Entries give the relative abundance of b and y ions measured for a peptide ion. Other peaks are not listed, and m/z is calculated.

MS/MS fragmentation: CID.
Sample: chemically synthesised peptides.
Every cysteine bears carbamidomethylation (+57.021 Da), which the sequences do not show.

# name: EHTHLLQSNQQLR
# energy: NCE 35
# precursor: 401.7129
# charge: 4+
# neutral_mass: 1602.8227
"Product m/z","RelativeIntensity","assignment"
"134.058","1","b2(2+)"
"144.605","1","y2(2+)"
"169.077","1","b4(3+)"
"175.119","32","y1"
"206.771","2","b5(3+)"
"208.634","6","y3(2+)"
"244.466","2","b6(3+)"
"253.111","1","b4(2+)"
"267.109","1","b2"
"272.664","31","y4(2+)"
"287.152","4","b7(3+)"
"288.203","77","y2"
"316.163","4","b8(3+)"
"354.177","49","b9(3+)"
"366.195","8","b6(2+)"
"368.156","3","b3"
"373.201","5","y6(2+)"
"396.863","1","b10(3+)"
"412.898","4","y10(3+)"
"416.262","100","y3"
"430.225","37","b7(2+)"
"437.230","1","y7(2+)"
"439.550","42","b11(3+)"
"473.741","15","b8(2+)"
"477.244","9","b12(3+)"
"492.267","4","y12(3+)"
"493.773","3","y8(2+)"
"505.215","2","b4"
"530.762","59","b9(2+)"
"544.320","37","y4"
"550.315","1","y9(2+)"
"594.791","19","b10(2+)"
"618.299","4","b5"
"658.821","8","b11(2+)"
"669.368","1","y11(2+)"
"715.363","1","b12(2+)"
"731.383","1","b6"
"745.395","1","y6"
"859.442","1","b7"
"946.474","1","b8"
$$$$

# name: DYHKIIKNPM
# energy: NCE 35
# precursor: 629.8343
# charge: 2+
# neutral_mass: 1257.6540
"Product m/z","RelativeIntensity","assignment"
"247.111","83","y2"
"279.098","1","b2"
"329.171","1","b5(2+)"
"361.154","27","y3"
"385.713","1","b6(2+)"
"416.156","36","b3"
"422.260","2","y7(2+)"
"449.761","6","b7(2+)"
"489.249","39","y4"
"490.789","71","y8(2+)"
"506.782","16","b8(2+)"
"544.251","32","b4"
"555.309","25","b9(2+)"
"572.321","100","y9(2+)"
"602.333","36","y5"
"657.336","47","b5"
"715.417","38","y6"
"770.420","60","b6"
"843.512","49","y7"
"898.515","30","b7"
"980.571","5","y8"
"1012.557","47","b8"
"1109.610","1","b9"
"1143.634","1","y9"
$$$$

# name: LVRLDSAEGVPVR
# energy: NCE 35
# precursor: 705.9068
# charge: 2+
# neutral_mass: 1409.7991
"Product m/z","RelativeIntensity","assignment"
"213.160","1","b2"
"274.187","1","y2"
"364.208","1","y7(2+)"
"369.261","10","b3"
"371.240","16","y3"
"378.224","1","b7(2+)"
"407.725","1","y8(2+)"
"442.745","1","b8(2+)"
"465.238","2","y9(2+)"
"470.309","4","y4"
"471.256","1","b9(2+)"
"482.345","3","b4"
"521.780","1","y10(2+)"
"527.330","69","y5"
"569.317","1","b11(2+)"
"597.372","84","b5"
"599.831","7","y11(2+)"
"649.365","4","y12(2+)"
"656.373","7","y6"
"684.404","6","b6"
"727.410","9","y7"
"755.441","4","b7"
"814.442","100","y8"
"884.484","48","b8"
"929.469","26","y9"
"941.505","12","b9"
"1040.573","43","b10"
"1042.553","28","y10"
"1137.626","1","b11"
"1198.654","1","y11"
"1236.695","18","b12"
$$$$

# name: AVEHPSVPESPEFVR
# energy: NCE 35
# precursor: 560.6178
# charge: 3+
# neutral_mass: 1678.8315
"Product m/z","RelativeIntensity","assignment"
"171.113","1","b2"
"175.119","1","y1"
"211.132","1","y3(2+)"
"219.111","1","b4(2+)"
"267.637","1","b5(2+)"
"274.187","2","y2"
"275.653","1","y4(2+)"
"300.155","1","b3"
"311.153","1","b6(2+)"
"324.179","72","y5(2+)"
"360.687","3","b7(2+)"
"367.695","39","y6(2+)"
"421.256","10","y3"
"432.217","1","y7(2+)"
"437.214","3","b4"
"473.735","17","b9(2+)"
"480.743","1","y8(2+)"
"517.251","36","b10(2+)"
"530.277","1","y9(2+)"
"534.267","1","b5"
"550.298","10","y4"
"565.777","1","b11(2+)"
"621.299","3","b6"
"622.320","3","y11(2+)"
"630.299","2","b12(2+)"
"647.351","48","y5"
"690.849","1","y12(2+)"
"703.833","5","b13(2+)"
"720.367","100","b7"
"734.383","22","y6"
"753.367","2","b14(2+)"
"755.370","14","y13(2+)"
"804.904","1","y14(2+)"
"817.420","1","b8"
"863.426","5","y7"
"946.463","17","b9"
"960.479","3","y8"
"1033.495","22","b10"
"1146.579","1","y10"
"1243.632","1","y11"
"1259.590","1","b12"
$$$$